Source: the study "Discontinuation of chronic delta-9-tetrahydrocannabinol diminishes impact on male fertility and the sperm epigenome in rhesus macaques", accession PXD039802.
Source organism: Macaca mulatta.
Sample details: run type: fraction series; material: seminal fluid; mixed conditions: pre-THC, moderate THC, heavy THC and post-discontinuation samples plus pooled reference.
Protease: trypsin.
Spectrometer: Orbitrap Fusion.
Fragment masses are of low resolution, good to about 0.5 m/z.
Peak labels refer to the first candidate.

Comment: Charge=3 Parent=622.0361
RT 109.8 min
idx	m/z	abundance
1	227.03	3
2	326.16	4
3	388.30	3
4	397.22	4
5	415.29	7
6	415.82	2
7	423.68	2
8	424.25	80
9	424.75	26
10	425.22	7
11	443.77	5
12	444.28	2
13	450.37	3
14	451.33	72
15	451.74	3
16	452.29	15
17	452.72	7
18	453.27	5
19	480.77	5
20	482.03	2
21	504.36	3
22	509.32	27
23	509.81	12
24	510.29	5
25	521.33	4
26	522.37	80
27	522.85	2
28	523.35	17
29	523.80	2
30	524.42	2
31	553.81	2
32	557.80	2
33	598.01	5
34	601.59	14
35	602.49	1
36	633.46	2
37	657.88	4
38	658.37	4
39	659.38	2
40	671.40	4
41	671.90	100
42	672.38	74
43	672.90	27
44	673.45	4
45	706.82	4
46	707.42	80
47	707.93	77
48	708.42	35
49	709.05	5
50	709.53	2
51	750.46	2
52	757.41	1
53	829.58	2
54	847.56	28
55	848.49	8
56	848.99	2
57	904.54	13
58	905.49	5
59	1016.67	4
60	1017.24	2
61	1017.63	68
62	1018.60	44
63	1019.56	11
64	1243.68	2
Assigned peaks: 451.33 (y1 +K[+304.2071]), 522.37 (y2 +A), 750.46 (y4 +EV), 847.56 (y5 +P), 424.75 (y5(2+)), 480.77 (y6(2+) +L), 633.46 (y9(2+) +GTF), 757.41 (b4), 904.54 (b5 +F), 452.72 (b5(2+)), 1017.63 (b6 +L), 509.32 (b6(2+)), 557.80 (b7(2+) +P), 1243.68 (b8 +E), 671.90 (b9(2+) +V), 504.36 (y2-18), 415.29 (y5-18(2+)), 443.77 (b5-18(2+)), 848.49 (y5 isotope), 905.49 (b5 isotope), 1018.60 (b6 isotope)
Ranking: {"[+304.2071]-FFGTFLPEVAK[+304.2071]": "almost certain, 99%"}
Calculated monoisotopic mass: 1863.0792 Da; Backbone bonds with an ion: 8 of 10; Stretches of unproven order: F1-F2, G3-T4